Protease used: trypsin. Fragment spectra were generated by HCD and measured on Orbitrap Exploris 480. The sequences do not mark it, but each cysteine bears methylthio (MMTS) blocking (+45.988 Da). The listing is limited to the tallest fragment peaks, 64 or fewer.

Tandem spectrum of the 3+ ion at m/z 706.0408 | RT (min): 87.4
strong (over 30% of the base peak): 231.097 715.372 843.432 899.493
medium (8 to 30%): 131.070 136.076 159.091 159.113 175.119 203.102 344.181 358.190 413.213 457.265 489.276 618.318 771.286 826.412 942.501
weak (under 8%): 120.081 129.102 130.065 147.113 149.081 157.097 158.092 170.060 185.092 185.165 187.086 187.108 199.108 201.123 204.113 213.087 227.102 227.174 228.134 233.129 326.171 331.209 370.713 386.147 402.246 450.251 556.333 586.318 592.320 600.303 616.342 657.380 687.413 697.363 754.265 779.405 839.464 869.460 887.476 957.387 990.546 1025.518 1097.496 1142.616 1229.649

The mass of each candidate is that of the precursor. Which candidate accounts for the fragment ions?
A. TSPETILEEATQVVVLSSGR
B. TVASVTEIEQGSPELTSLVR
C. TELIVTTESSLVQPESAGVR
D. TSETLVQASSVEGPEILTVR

C, which is TELIVTTESSLVQPESAGVR. Matched b and y ions by option: 1 for A, 3 for B, 17 for C and 1 for D.

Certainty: near certain
Identified fragments: 715.37 y7, 231.10 b2, 843.43 y8, 344.18 b3, 942.50 y9, 203.10 a2, 175.12 y1, 489.28 y5, 358.19 y7++, 457.27 b4, 826.41 y8-NH3, 413.21 y8-H2O++, 618.32 y6, 129.10 GV-CO internal, 228.13 VQ internal, 227.10 PE internal, 556.33 b5, 199.11 PE-CO internal, 1229.65 y12, 326.17 b3-H2O, 201.12 VT internal, 1142.62 y11, 402.25 y4, 657.38 b6, 869.46 b8-H2O, 213.09 b2-H2O, 331.21 y3, 887.48 b8, 227.17 LI internal, 157.10 GV internal, 697.36 y7-H2O, 158.09 y1-NH3